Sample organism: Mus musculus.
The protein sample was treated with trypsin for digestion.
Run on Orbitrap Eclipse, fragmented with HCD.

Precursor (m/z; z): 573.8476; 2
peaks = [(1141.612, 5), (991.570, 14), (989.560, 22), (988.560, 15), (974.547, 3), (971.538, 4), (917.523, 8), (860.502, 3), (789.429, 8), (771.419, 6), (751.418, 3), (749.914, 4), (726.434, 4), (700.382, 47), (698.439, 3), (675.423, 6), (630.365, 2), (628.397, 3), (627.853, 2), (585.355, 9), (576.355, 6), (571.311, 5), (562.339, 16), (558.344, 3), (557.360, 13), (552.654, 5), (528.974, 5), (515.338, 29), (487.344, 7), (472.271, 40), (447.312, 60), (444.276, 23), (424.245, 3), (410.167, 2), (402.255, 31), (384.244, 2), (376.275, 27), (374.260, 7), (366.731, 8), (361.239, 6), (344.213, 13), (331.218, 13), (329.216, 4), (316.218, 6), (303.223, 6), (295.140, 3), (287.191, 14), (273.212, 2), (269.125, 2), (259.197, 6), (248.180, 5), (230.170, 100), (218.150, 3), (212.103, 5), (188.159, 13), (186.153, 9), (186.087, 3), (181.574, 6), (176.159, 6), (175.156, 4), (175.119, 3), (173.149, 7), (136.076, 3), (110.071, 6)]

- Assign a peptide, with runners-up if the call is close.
  1. (tmt)-GGQIDAK(tmt), 99%

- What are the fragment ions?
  {"cleaved tag": 230.170, "a(1)": 259.197, "b(1)": 287.191, "a(2)": 316.218, "b(2)": 344.213, "y(1)": 376.275, "a(3)": 444.276, "y(2)": 447.312, "b(3)": 472.271, "a(4)": 557.360, "y(3)": 562.339, "b(4)": 585.355, "y(4)": 675.423, "b(5)": 700.382, "b(6)": 771.419, "y(6)": 860.502}

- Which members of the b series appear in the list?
  b1, b2, b3, b4, b5 and b6.